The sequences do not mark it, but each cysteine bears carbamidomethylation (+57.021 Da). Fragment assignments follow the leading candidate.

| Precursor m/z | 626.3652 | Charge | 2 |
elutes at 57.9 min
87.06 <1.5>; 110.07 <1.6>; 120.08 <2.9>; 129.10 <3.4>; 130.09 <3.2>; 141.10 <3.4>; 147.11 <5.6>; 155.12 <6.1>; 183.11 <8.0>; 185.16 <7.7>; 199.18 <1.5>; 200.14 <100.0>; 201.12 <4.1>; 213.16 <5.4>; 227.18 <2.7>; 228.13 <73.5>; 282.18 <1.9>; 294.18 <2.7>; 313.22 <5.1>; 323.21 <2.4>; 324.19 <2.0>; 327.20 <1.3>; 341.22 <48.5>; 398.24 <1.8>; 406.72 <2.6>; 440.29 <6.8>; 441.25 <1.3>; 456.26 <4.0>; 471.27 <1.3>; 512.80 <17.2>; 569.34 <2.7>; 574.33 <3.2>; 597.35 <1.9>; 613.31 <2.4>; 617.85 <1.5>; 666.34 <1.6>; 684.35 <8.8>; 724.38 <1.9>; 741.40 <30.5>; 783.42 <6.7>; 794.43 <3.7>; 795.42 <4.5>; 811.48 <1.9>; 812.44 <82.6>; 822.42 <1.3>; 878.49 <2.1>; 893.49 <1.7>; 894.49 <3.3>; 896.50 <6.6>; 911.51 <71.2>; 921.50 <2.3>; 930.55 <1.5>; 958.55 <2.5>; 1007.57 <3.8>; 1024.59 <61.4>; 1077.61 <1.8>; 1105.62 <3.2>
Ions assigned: 147.11: y1 +K | 294.18: y2 +F | 441.25: y3 +F | 597.35: y4 +R | 741.40: y6 +GS | 812.44: y7 +A | 406.72: y7(2+) | 911.51: y8 +V | 456.26: y8(2+) | 1024.59: y9 +L | 512.80: y9(2+) | 569.34: y10(2+) +I | 228.13: b2 +NI | 341.22: b3 +L | 440.29: b4 +V | 811.48: b8 | 958.55: b9 +F | 1105.62: b10 +F | 129.10: y1-18 | 130.09: y1-17 | 724.38: y6-17 | 794.43: y7-18 | 795.42: y7-17 | 893.49: y8-18 | 894.49: y8-17 | 1007.57: y9-17 | 323.21: b3-18 | 324.19: b3-17 | 471.27: b9-17(2+) | 87.06: a1 | 200.14: a2 | 313.22: a3 | 930.55: a9 | 1077.61: a10 | 617.85: p-17(2+) | 185.16: int. LV-28 | 199.18: int. IL-28 | 213.16: int. LV | 227.18: int. IL | 120.08: Imm-F
Match: NILVAGSRFFK
How sure: 99%
Other contenders: none close
Modified residues: none
Formula: C59H94N16O14
Precursor mass error: +1.8 ppm
Bonds covered: 9 of 10
Protein: Zinc finger and BTB domain-containing protein 10 (ZBTB10, Q96DT7)
Protein's organism: Homo sapiens
Precursor neutral mass: 1250.716 Da
Order taken from the database: G6-S7

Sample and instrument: The sample was taken from Homo sapiens. Sample conditions: strain: U2OS; treatment: hydroxyurea; time: 24 h; extract: His10-SUMO-2 conjugate purification (denaturing). Cleaved with trypsin. How were the ions fragmented? By HCD.